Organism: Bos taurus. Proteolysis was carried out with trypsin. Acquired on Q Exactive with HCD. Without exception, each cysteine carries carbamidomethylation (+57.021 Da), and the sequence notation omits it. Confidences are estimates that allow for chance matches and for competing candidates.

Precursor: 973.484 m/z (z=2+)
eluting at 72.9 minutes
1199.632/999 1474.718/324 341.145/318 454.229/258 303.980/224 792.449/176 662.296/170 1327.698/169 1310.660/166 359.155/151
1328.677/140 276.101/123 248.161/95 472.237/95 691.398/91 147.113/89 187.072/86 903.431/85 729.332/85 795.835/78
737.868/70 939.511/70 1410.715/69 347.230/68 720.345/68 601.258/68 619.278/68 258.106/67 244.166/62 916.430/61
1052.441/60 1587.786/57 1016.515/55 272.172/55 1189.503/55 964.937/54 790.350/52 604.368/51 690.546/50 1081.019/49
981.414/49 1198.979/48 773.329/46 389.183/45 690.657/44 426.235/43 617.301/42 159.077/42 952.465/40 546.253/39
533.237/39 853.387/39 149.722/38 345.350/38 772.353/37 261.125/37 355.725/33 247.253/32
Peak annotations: 147.113 -> y1; 248.161 -> y2; 347.230 -> y3; 604.368 -> y6; 691.398 -> y7; 792.449 -> y8; 939.511 -> y9; 1199.632 -> y11; 1327.698 -> y12; 1474.718 -> y13; 737.868 -> y13++; 1587.786 -> y14; 187.072 -> b2; 258.106 -> b3; 359.155 -> b4; 472.237 -> b5; 619.278 -> b6; 1310.660 -> y12-NH3; 341.145 -> b4-H2O; 454.229 -> b5-H2O; 601.258 -> b6-H2O; 729.332 -> b7-H2O; 159.077 -> a2; 261.125 -> int IM[Oxidation]; 276.101 -> int M[Oxidation]Q; 389.183 -> int IM[Oxidation]Q
Sequence: DAATIM[Oxidation]QPYFTSSGLVTK (very high, 99%)
PTMs: oxidation on M6
Elemental formula: C86H136N20O29S
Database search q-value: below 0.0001
Source protein: Cytoplasmic dynein 1 heavy chain 1 (DYNC1H1, E1BDX8)
Protein positions: 2443-2460
Organism: Bos taurus